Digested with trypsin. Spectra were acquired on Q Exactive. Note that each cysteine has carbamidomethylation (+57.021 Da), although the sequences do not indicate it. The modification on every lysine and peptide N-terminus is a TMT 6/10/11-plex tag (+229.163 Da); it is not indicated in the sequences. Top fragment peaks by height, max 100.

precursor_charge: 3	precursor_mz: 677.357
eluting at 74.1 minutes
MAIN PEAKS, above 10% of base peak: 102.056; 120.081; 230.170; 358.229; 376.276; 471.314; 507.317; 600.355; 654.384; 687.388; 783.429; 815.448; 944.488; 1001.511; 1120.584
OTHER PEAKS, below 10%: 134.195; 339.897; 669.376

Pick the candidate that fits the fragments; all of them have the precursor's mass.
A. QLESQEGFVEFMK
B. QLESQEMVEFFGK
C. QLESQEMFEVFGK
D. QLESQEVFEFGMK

Candidate A. Count the b and y ions that match: 11 for A, 7 for B, 7 for C and 8 for D.

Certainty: 99%
Ions assigned: 376.276 = y1 | 507.317 = y2 | 654.384 = y3 | 783.429 = y4 | 358.229 = b1 | 471.314 = b2 | 600.355 = b3 | 687.388 = b4 | 815.448 = b5 | 944.488 = b6 | 1001.511 = b7 | 669.376 = b4-H2O | 102.056 = imm E | 120.081 = imm F | 230.170 = intact tag